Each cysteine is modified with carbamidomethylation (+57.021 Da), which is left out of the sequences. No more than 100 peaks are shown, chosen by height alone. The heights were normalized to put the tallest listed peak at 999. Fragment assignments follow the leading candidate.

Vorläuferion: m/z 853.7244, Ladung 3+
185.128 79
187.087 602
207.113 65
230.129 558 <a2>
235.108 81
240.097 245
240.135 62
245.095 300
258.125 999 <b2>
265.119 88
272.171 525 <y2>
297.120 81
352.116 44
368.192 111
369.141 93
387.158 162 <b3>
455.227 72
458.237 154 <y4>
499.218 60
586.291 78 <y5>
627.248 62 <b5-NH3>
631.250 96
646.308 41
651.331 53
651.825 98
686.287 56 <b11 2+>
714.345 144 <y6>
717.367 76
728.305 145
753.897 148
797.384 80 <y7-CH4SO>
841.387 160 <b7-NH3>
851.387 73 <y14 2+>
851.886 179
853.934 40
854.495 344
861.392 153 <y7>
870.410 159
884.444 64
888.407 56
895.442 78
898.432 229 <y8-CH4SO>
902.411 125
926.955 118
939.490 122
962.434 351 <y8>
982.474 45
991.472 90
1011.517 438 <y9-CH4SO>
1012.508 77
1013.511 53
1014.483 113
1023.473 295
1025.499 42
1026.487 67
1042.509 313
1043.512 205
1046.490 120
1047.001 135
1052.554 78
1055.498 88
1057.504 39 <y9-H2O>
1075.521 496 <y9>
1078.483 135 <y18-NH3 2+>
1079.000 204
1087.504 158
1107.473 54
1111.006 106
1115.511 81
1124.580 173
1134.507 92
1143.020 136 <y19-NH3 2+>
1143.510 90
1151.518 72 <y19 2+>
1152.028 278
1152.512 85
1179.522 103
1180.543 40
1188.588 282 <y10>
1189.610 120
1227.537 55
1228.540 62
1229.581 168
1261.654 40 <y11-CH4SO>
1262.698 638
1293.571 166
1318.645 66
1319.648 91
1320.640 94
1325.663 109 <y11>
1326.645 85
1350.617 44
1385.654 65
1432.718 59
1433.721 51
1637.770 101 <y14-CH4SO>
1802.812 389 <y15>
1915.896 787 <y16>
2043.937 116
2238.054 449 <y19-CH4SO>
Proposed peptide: AWEQELTSCEHILTM(ox)QQGEPR
Certainty: 0.99
Modified residues: oxidation on M15; Theoretical neutral mass: 2558.1530 Da; Precursor mass error: -0.6 ppm; Matched intensity: 45%; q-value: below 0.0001; From protein: Ubiquitin carboxyl-terminal hydrolase (SMACR_09023, A0A8S8ZXH7); Location: 145-165; Measured neutral mass: 2558.151 Da

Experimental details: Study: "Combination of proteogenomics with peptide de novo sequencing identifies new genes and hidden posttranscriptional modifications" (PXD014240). Biological source: Sordaria macrospora. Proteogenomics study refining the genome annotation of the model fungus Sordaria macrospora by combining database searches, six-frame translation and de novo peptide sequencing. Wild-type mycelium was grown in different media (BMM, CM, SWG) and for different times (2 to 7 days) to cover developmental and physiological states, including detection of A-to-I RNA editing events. The sample: strain: R19027 (wild type); genotype: wild type; genome: PRJNA391581; material: mycelium; time: 7 days; medium: BMM liquid medium; method: trypsin digestion, pH 8. The sample was digested using trypsin.